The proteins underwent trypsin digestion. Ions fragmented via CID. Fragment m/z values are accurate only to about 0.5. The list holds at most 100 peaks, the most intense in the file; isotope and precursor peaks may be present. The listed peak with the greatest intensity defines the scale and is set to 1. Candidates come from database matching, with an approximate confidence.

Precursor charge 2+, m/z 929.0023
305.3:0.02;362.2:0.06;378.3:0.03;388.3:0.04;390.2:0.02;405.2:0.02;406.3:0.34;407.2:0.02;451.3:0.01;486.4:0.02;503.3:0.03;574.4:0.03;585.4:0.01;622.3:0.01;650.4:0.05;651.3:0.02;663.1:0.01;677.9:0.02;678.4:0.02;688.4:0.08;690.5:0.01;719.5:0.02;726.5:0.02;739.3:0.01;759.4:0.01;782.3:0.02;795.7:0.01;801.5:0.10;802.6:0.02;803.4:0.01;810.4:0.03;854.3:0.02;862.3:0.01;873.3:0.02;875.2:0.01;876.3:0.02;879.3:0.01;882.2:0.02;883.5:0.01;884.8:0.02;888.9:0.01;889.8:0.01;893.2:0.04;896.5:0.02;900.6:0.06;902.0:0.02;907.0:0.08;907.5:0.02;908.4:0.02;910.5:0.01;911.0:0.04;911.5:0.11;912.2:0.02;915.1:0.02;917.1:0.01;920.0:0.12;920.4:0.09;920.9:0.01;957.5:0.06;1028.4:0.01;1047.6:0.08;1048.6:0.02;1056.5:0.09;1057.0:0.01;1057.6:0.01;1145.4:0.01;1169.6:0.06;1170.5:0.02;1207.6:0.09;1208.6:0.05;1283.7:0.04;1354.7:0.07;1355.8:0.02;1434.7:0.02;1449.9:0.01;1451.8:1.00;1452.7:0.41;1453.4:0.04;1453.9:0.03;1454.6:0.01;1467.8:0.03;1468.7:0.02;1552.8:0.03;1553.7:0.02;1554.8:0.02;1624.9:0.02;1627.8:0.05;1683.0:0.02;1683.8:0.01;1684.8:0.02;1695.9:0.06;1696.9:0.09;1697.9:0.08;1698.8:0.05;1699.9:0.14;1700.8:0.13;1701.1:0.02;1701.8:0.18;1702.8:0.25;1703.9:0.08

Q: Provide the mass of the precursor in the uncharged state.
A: Mass (neutral) 1855.990 Da, computed as (m/z − 1.00728) × 2.

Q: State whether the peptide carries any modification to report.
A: Yes. Present: a TMTpro tag on the N-terminus and carbamidomethylation on C4.

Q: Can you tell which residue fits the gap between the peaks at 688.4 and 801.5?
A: The gap is 113.1, which matches leucine or isoleucine (L/I), residue mass 113.1.

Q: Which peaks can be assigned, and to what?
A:
* 378.3 = a1
* 390.2 = y3
* 406.3 = b1
* 407.2 = b1 iso1
* 574.4 = y5
* 650.4 = b3
* 651.3 = b3 iso1
* 677.9 = y11^2
* 688.4 = y6
* 782.3 = a4
* 801.5 = y7
* 802.6 = y7 iso1
* 810.4 = b4
* 900.6 = y8
* 920.0 = precursor-18^2
* 957.5 = b5
* 1047.6 = y9
* 1048.6 = y9 iso1
* 1056.5 = b6
* 1169.6 = b7
* 1170.5 = b7 iso1
* 1207.6 = y10
* 1208.6 = y10 iso1
* 1283.7 = b8
* 1434.7 = y12-17
* 1451.8 = y12
* 1452.7 = y12 iso1
* 1467.8 = b10
* 1468.7 = b10 iso1
* 1683.0 = b12

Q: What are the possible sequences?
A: [TMTpro]-TPFC[Carbamidomethyl]FVINALSQR (prob. 99%)